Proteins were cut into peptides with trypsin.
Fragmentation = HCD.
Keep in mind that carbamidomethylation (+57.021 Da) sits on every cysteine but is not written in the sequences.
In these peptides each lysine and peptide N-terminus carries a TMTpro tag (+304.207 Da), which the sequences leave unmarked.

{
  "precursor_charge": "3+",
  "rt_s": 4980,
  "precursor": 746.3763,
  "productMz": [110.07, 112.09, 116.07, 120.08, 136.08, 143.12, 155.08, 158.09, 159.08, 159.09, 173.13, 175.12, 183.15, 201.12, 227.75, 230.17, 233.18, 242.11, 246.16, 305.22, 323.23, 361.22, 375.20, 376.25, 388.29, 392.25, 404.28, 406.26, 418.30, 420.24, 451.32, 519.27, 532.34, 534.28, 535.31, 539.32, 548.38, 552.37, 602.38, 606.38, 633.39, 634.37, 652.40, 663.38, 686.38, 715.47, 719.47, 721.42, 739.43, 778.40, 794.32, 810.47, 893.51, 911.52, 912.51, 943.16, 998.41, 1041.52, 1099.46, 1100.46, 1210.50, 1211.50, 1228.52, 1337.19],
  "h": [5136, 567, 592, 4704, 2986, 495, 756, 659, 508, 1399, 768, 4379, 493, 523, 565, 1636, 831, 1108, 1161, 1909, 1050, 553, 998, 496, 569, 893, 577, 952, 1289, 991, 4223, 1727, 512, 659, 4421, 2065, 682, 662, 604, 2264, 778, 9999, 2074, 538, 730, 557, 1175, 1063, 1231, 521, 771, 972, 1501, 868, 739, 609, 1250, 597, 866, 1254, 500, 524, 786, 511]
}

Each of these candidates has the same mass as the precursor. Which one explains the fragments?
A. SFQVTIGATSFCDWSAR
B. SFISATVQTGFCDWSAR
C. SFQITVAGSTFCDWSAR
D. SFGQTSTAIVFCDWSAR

B, which is SFISATVQTGFCDWSAR. For the b and y ions, the match counts are 6 for A, 12 for B, 6 for C and 6 for D.

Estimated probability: 90%
What each peak is: immonium R-NH3 (112.09); immonium F (120.08); y(1)-NH3 (158.09); immonium W (159.09); y(1) (175.12); y(2) (246.16); tag ion (305.22); b(1) (392.25); y(4) (519.27); b(2) (539.32); b(3) (652.40); b(4)-H2O (721.42); b(4) (739.43); y(6) (794.32); b(5) (810.47); b(6)-H2O (893.51); b(6) (911.52); y(8) (998.41); y(9) (1099.46); y(10)-NH3 (1210.50); y(10)-NH3 isotope (1211.50)